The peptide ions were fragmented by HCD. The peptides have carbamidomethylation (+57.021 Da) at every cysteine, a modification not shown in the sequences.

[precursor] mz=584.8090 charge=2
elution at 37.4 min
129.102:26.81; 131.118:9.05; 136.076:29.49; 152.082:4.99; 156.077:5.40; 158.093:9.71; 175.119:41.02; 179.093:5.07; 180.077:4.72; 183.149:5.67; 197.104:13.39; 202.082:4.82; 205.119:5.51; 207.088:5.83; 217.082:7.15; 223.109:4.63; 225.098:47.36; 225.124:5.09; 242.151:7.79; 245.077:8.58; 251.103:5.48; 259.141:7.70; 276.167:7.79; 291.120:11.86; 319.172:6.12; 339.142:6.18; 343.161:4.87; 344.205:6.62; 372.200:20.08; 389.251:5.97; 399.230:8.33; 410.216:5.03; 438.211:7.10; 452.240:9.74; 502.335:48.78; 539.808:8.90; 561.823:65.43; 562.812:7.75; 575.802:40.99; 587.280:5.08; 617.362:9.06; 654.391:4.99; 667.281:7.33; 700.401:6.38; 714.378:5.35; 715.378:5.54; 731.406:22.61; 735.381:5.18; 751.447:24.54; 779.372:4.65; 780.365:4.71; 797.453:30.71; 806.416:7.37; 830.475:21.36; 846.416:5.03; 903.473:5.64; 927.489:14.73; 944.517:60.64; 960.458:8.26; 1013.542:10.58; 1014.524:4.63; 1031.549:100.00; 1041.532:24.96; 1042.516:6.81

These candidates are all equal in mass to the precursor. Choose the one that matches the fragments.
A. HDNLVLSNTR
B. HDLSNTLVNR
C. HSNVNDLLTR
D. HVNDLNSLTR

It is C, HSNVNDLLTR. In terms of matched b and y ions, the counts are 3 for A, 2 for B, 14 for C and 5 for D.

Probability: 99%
Fragment matches:
ion	m/z
y1-NH3	158.093
y1	175.119
a2	197.104
internal SN	202.082
b2-H2O	207.088
b2	225.098
y2-NH3	259.141
y2	276.167
b3	339.142
internal NDL	343.161
y3	389.251
a4	410.216
b4	438.211
y4	502.335
precursor-H2O^2+	575.802
y5	617.362
b6	667.281
y6-NH3	714.378
y6	731.406
b7	780.365
y7	830.475
y8-NH3	927.489
y8	944.517
y9-H2O	1013.542
y9-NH3	1014.524
y9	1031.549